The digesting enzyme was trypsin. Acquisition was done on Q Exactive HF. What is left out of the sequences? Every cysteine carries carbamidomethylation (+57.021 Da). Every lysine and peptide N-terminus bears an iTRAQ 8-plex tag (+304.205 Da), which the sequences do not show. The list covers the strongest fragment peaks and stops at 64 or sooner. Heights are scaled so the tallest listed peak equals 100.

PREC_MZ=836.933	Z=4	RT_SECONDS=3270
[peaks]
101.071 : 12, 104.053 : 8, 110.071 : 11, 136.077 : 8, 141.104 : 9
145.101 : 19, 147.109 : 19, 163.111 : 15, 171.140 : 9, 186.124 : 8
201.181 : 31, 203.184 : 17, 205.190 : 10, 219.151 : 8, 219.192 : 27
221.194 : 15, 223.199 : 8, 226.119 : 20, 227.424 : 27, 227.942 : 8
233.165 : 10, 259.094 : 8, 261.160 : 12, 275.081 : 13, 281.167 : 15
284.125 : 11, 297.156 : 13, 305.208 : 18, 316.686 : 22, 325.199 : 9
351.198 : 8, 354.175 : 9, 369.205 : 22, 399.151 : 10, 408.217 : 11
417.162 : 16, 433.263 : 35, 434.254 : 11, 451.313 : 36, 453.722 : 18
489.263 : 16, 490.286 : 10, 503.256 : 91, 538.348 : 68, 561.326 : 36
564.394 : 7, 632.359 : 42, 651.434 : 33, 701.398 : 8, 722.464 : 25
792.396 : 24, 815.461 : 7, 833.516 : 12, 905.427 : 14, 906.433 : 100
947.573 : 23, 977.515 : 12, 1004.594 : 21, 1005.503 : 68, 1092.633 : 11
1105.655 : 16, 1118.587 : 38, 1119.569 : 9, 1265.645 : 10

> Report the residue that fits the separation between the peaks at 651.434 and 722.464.
gap=71.030; residue=alanine (A); residue mass=71.037

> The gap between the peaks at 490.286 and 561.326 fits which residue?
They sit 71.040 apart, and that matches alanine (A) (residue mass 71.037).

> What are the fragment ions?
101.071 imm. Q, 104.053 imm. M, 261.160 y2-17(2+), 305.208 cleaved tag, 354.175 GPQA internal, 433.263 b1, 451.313 y1, 490.286 b2, 538.348 y2, 561.326 b3, 632.359 b4, 651.434 y3, 722.464 y4, 792.396 b5, 906.433 b6, 947.573 y6, 1004.594 y7, 1005.503 b7, 1105.655 y8, 1118.587 b8, 1265.645 b9

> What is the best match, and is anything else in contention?
QGAACNVLFVNSVDMESLTGPQAISK
Confidence in the match: very high

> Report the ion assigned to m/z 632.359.
Assignment for m/z 632.359: b4, i.e. the first 4 residues (QGAA), charge 1+.

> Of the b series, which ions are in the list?
b1, b2, b3, b4, b5, b6, b7, b8 and b9.

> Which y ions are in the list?
y1, y2, y3, y4, y6, y7 and y8.

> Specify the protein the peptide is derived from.
Tensin 1 (TNS1, A0A452EMM8), residues 1590 to 1615 (other genes whose proteins hold it: 6).